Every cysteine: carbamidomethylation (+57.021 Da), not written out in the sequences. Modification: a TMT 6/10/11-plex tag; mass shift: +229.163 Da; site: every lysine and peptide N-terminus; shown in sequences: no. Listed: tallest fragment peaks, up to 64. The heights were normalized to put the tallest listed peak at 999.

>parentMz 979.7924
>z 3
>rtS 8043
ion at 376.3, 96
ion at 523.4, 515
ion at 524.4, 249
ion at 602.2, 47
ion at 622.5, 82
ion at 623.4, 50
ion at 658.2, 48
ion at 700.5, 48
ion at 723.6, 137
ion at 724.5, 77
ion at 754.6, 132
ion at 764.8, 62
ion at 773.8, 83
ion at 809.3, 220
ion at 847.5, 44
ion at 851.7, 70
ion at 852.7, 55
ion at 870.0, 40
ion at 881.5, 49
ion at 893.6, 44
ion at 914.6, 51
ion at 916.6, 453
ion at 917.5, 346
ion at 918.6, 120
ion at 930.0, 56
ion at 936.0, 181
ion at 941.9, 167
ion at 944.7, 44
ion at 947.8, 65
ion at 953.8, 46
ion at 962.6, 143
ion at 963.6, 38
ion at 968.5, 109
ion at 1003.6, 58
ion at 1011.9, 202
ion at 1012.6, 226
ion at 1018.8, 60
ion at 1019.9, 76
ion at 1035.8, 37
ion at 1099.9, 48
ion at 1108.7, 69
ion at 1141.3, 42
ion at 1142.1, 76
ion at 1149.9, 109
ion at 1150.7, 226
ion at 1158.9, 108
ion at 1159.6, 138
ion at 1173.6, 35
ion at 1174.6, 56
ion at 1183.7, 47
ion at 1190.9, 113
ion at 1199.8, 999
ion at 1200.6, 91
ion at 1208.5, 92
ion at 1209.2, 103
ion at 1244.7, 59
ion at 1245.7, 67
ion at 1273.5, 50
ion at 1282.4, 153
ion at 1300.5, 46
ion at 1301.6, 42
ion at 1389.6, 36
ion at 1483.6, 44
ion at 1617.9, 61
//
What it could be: {"VEQNSEPCAGSSSES(+79.97)DLQTVFK": "doubtful, 35%", "VEQNSEPCAGS(+79.97)SSESDLQTVFK": "doubtful, 20%", "VEQNSEPCAGSSS(+79.97)ESDLQTVFK": "doubtful, 20%", "VEQNSEPCAGSS(+79.97)SESDLQTVFK": "doubtful, 20%"}
The peaks do not settle the modification site.
Organism: Homo sapiens
Explained peaks, taking the likeliest candidate: 376.3 y1, 523.4 y2, 622.5 y3, 700.5 b4, 723.6 y4, 724.5 y4 13C, 847.5 y13++, 851.7 y5, 916.6 b6, 930.0 b15++, 962.6 y16-H3PO4++, 1011.9 y16++, 1149.9 b19-H2O++, 1158.9 b19++ or b20-H3PO4++, 1173.6 b8, 1208.5 b20++, 1244.7 b9

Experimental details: Sampled organism(s): Homo sapiens. Experimental condition: run type: fraction series; strain: Jurkat; material: cells; health: T-cell acute lymphoblastic leukemia cell line; time: 4 hours; tmt channels: vehicle (DMSO) x3, ALV1 1 µM, ALV2 1 µM; fraction: 18. Proteins were cut into peptides with trypsin. Spectra from Orbitrap Fusion Lumos, fragmentation method CID. Fragment masses are of low resolution, good to about 0.5 m/z.